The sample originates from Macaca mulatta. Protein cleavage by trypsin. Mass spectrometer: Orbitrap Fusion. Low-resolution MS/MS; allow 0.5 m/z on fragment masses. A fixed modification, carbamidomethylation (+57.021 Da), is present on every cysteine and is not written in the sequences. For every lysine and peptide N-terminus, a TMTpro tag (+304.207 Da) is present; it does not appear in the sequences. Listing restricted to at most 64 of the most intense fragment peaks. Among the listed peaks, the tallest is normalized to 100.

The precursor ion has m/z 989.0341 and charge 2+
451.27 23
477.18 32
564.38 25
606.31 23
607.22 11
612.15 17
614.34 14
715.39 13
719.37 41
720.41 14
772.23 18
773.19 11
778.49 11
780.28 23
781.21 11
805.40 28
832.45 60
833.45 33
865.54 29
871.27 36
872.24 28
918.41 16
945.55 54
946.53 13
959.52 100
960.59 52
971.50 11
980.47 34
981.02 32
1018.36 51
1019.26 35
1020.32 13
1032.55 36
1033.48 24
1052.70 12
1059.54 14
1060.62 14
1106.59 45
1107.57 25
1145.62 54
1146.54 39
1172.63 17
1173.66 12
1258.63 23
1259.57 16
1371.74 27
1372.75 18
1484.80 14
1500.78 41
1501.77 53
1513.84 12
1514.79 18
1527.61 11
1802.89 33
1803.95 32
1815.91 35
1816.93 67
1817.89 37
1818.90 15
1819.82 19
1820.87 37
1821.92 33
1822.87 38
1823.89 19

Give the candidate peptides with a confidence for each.
1. GDELILNLNNISSDR, 99%

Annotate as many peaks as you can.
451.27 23 ?
477.18 32 b_2
564.38 25 y_10-H2O++
606.31 23 b_3
607.22 11 b_3 iso1
612.15 17 ?
614.34 14 ?
715.39 13 ?
719.37 41 b_4
720.41 14 b_4 iso1
772.23 18 ?
773.19 11 ?
778.49 11 ?
780.28 23 ?
781.21 11 ?
805.40 28 y_7
832.45 60 b_5
833.45 33 b_5 iso1
865.54 29 ?
871.27 36 ?
872.24 28 ?
918.41 16 y_8
945.55 54 b_6
946.53 13 b_6 iso1
959.52 100 ?
960.59 52 ?
971.50 11 ?
980.47 34 parent-H2O++
981.02 32 ?
1018.36 51 ?
1019.26 35 ?
1020.32 13 ?
1032.55 36 y_9
1033.48 24 y_9 iso1
1052.70 12 ?
1059.54 14 b_7
1060.62 14 ?
1106.59 45 ?
1107.57 25 ?
1145.62 54 y_10
1146.54 39 y_10 iso1
1172.63 17 b_8
1173.66 12 b_8 iso1
1258.63 23 y_11
1259.57 16 y_11 iso1
1371.74 27 y_12
1372.75 18 y_12 iso1
1484.80 14 ?
1500.78 41 y_13
1501.77 53 ?
1513.84 12 b_11
1514.79 18 ?
1527.61 11 ?
1802.89 33 b_14
1803.95 32 b_14 iso1
1815.91 35 ?
1816.93 67 ?
1817.89 37 ?
1818.90 15 ?
1819.82 19 ?
1820.87 37 ?
1821.92 33 ?
1822.87 38 ?
1823.89 19 ?

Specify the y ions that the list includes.
y7, y8, y9, y10, y11, y12 and y13.

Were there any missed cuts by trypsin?
No, none.